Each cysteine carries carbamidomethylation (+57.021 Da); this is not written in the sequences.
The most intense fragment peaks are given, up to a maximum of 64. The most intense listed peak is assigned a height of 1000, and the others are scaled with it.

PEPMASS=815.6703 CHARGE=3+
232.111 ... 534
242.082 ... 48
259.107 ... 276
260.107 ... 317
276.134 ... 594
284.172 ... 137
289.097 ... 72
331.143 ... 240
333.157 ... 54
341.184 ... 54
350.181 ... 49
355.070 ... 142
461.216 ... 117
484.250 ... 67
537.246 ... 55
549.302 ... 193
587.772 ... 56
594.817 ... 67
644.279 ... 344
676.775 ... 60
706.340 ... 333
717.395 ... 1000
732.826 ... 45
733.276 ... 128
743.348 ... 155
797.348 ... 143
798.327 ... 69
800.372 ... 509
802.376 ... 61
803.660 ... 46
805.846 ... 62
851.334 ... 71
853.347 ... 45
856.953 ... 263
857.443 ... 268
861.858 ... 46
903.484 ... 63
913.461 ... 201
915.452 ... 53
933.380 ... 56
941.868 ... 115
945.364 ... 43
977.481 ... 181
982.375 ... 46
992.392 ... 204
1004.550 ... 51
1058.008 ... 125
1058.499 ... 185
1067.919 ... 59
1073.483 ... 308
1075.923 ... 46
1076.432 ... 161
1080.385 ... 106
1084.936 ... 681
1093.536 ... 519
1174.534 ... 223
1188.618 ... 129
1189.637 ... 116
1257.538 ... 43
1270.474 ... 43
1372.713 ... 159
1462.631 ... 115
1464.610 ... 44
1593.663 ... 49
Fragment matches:
- y2, 284.17
- y4, 484.25
- y5, 644.28
- y6, 743.35
- y7, 800.37
- y8, 913.46
- y9, 1073.48
- y9 2+, 537.25
- y10, 1174.53
- y10 2+, 587.77
- y12, 1462.63
- y13, 1593.66
- y13 2+, 797.35
- y14 2+, 861.86
- y15 2+, 941.87
- y16 2+, 992.39
- y18 2+, 1084.94
- b2, 276.13
- b3, 333.16
- b4, 461.22
- b7, 851.33
- b8, 982.38
- b10, 1270.47
- y14-NH3 2+, 853.35
- y18-H2O 2+, 1075.92
- y18-NH3 2+, 1076.43
- b2-NH3, 259.11
- internal-VC-CO, 232.11
- internal-VC, 260.11
- internal-CQ, 289.10
- internal-CLG, 331.14
Best match: FQGQTCEMCQTCLGVCAEHK picked at isotope +1
Confidence: 90%
Mods: only the fixed ones; Chemical formula: C97H154N30O34S5; Monoisotopic mass: 2442.9847 Da; Backbone bonds with an ion: 15 of 19; Protein: Integrin beta-1 (ITGB1, P05556); Organism: Homo sapiens

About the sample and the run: Taxon: Homo sapiens. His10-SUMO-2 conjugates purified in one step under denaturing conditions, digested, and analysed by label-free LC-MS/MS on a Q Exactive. Sample conditions: strain: U2OS; treatment: hydroxyurea; time: 24 h; extract: His10-SUMO-2 conjugate purification (denaturing). Protease for the digest: trypsin. Fragmentation mode: HCD.